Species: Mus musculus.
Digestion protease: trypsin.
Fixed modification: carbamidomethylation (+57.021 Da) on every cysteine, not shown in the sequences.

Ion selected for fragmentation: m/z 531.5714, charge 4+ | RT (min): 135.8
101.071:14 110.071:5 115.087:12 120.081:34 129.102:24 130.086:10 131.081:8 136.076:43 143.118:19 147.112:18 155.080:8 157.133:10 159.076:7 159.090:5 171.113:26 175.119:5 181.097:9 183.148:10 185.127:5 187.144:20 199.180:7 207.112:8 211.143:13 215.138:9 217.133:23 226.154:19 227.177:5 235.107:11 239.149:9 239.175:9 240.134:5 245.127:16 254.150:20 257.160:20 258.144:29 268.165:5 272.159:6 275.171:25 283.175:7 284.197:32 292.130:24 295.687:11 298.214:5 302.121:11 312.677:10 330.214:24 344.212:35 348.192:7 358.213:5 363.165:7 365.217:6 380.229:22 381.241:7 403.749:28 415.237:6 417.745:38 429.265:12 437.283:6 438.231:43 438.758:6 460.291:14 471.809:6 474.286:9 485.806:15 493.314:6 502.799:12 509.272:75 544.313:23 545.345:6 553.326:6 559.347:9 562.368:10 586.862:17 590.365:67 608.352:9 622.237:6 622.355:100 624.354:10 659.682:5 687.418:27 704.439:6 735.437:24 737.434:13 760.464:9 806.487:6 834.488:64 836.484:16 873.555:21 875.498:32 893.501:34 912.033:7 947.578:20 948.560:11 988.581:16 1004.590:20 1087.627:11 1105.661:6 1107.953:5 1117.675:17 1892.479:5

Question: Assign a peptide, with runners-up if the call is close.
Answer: LGIPGPKPLPFLGTILAYQK
Conf.: 99%

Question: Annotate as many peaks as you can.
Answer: 101.07 = imm Q; 120.08 = imm F; 129.10 = y1-H2O+; 130.09 = y1-NH3+; 131.08 = int(GT-CO); 136.08 = imm Y; 143.12 = a2+; 147.11 = y1+; 155.08 = int(PG); 157.13 = int(LA-CO); 159.08 = int(GT); 171.11 = b2+; 183.15 = int(IP-CO); 185.13 = int(LA); 187.14 = int(TI-CO); 199.18 = int(IL-CO); 207.11 = int(AY-CO); 211.14 = int(IP); 215.14 = int(TI); 217.13 = int(PF-CO); 226.15 = int(PK); 227.18 = int(IL); 235.11 = int(AY); 245.13 = int(PF); 254.15 = int(LGT-H2O); 257.16 = y2-H2O+; 258.14 = y2-NH3+; 268.17 = int(GIP); 272.16 = int(LGT); 275.17 = y2+; 283.18 = int(GPK); 284.20 = b3+; 292.13 = int(YQ); 298.21 = int(ILA); 348.19 = int(LAY); 358.21 = int(LPF); 363.17 = int(AYQ); 365.22 = int(IPGP); 380.23 = int(PGPK); 415.24 = int(PFLG); 437.28 = b9++; 438.23 = y3+; 485.81 = b10++; 509.27 = y4+; 559.35 = b11++; 590.37 = int(PGPKPL); 622.36 = y5+; 735.44 = y6+; 760.46 = b8+; 834.49 = y15-H2O++; 836.48 = y7+; 873.56 = b9+; 875.50 = y8-H2O+; 893.50 = y8+; 912.03 = y17-NH3++; 988.58 = y9-H2O+; 1117.68 = b11+

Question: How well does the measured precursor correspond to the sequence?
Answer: The error is +0.5 ppm, given a calculated m/z of 531.5711.

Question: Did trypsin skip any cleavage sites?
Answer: It has none.

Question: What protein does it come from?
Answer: Cytochrome P450 3A13 (Cyp3a13, Q64464), residues 36 to 55.

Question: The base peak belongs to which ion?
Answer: You are looking at y5+ at m/z 622.355, which corresponds to the last 5 residues (LAYQK), charge 1+.